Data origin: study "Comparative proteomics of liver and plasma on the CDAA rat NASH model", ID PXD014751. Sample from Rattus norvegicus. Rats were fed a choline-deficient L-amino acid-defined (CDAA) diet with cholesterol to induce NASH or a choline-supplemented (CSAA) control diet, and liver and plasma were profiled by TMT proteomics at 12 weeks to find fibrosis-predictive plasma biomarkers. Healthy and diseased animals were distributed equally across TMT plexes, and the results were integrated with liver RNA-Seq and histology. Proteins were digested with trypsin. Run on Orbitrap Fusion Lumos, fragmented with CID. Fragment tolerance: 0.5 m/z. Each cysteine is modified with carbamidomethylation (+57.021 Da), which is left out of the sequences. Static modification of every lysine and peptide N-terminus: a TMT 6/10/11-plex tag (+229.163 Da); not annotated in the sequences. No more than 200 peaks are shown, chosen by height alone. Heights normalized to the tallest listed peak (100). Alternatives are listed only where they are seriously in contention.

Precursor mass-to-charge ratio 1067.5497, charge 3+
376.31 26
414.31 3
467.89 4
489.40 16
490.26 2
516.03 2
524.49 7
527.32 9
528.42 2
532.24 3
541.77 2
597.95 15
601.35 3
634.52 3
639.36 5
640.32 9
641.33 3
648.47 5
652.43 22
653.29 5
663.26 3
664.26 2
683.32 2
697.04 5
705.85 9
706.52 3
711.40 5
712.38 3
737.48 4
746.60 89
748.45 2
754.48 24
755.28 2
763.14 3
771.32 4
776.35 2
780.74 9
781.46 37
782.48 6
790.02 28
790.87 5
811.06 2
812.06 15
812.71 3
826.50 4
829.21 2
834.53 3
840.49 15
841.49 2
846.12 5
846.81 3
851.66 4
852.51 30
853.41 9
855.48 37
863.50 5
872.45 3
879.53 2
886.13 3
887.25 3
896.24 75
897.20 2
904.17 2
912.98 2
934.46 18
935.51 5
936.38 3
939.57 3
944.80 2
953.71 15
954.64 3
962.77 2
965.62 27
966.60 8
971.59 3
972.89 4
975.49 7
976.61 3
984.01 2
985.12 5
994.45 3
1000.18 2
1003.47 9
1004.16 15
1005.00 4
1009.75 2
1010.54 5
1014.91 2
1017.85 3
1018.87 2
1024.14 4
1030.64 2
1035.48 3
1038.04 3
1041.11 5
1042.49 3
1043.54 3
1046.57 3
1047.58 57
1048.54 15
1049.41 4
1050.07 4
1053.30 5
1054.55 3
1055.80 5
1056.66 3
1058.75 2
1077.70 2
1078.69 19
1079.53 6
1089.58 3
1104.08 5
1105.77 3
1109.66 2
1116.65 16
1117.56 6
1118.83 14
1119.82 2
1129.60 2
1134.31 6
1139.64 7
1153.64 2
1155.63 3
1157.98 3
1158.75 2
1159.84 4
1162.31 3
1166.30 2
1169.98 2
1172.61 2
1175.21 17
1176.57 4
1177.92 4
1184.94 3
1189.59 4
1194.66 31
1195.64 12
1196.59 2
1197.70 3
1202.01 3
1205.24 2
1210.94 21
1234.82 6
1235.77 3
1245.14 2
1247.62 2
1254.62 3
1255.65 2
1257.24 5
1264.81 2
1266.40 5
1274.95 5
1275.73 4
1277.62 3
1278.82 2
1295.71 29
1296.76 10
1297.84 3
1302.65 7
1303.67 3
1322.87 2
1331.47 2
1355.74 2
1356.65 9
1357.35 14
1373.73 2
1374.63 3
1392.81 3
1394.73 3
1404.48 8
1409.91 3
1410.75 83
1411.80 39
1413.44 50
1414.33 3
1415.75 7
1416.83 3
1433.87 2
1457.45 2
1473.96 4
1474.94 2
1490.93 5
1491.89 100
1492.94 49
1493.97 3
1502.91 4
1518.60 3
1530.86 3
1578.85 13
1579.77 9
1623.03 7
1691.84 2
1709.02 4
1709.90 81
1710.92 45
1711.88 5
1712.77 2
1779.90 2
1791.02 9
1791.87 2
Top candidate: ENQFDALFTDPAMPCGVILAEYLK (0.99)
Modifications: only the fixed ones; Elemental formula: C140[13C]8H228N30[15N]2O42S2; Theoretical neutral mass: 3199.6339 Da; Precursor error: -2.1 ppm; Explained intensity: 72%; Backbone bonds with an ion: 20 of 23; Measured neutral mass: 3199.627 Da; Residues whose order the peaks leave open: E1-Q3, G16-V17
Annotation: 376.31 -> y1+, 489.40 -> y2+, 652.43 -> y3+, 781.46 -> y4+, 852.51 -> y5+, 965.62 -> y6+, 1078.69 -> y7+, 1234.82 -> y9+, 1394.73 -> y10+, 1491.89 -> y11+, 746.60 -> y11++, 812.06 -> y12++, 1791.02 -> y14+, 896.24 -> y14++, 953.71 -> y15++, 1004.16 -> y16++, 601.35 -> b3+, 748.45 -> b4+, 863.50 -> b5+, 934.46 -> b6+, 1047.58 -> b7+, 1194.66 -> b8+, 597.95 -> b8++, 1295.71 -> b9+, 1410.75 -> b10+, 705.85 -> b10++, 754.48 -> b11++, 1578.85 -> b12+, 790.02 -> b12++, 1709.90 -> b13+, 855.48 -> b13++, 1118.83 -> b18++, 1175.21 -> b19++, 1210.94 -> b20++, 1356.65 -> b22++, 1413.44 -> b23++, 834.53 -> y5-H2O+, 1277.62 -> b9-H2O+, 1003.47 -> b16-H2O++, 1404.48 -> b23-H2O++, 490.26 -> y2+ M+1, 653.29 -> y3+ M+1, 782.48 -> y4+ M+1, 853.41 -> y5+ M+1, 935.51 -> b6+ M+1, 966.60 -> y6+ M+1, 1048.54 -> b7+ M+1, 1079.53 -> y7+ M+1, 1195.64 -> b8+ M+1, 1235.77 -> y9+ M+1, 1278.82 -> b9-H2O+ M+1, 1296.76 -> b9+ M+1, 1411.80 -> b10+ M+1, 1492.94 -> y11+ M+1, 1579.77 -> b12+ M+1, 1710.92 -> b13+ M+1, 1791.87 -> y14+ M+1